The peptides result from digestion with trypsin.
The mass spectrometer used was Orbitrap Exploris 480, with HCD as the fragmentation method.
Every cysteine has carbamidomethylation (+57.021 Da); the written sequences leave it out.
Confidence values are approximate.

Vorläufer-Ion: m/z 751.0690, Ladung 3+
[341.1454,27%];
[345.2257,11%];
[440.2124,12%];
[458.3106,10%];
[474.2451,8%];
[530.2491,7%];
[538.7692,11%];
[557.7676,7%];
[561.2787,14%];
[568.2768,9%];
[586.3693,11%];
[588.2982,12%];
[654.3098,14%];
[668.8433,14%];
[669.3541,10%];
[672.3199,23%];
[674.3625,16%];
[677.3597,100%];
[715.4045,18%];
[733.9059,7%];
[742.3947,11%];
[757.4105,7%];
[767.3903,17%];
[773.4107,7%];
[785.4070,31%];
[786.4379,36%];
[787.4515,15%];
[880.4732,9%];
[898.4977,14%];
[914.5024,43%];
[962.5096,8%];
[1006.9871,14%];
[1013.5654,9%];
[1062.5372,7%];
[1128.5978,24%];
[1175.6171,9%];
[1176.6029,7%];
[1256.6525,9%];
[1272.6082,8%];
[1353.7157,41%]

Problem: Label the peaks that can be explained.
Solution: y3 +IGR 345.2257, y4 +L 458.3106, y5 +Q 586.3693, y6 +E 715.4045, y7 +A 786.4379, y8 +Q 914.5024, y9 +V 1013.5654, y10 +D 1128.5978, y11 +Q 1256.6525, y12 +P 1353.7157, y12^2 677.3597, y13^2 +I 733.9059, b5 530.2491, b7 +AA 672.3199, b8 +L 785.4070, b9 +I 898.4977, y12-17^2 668.8433, b7-18 654.3098, b8-18 767.3903, b9-18 880.4732, a8 757.4105, int PQD 341.1454, int PQDV 440.2124, int PQDVQ 568.2768

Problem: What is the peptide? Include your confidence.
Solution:
  TEEGIAALIPQDVQAEQLIGR (prob. 99%)

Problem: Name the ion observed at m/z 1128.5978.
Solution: The ion observed at m/z 1128.5978 is y10. It represents the last 10 residues (DVQAEQLIGR), charge 1+.

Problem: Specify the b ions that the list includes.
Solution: b5, b7, b8 and b9.

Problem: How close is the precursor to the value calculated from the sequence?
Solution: The expected m/z is 751.0691, making the error -0.2 ppm.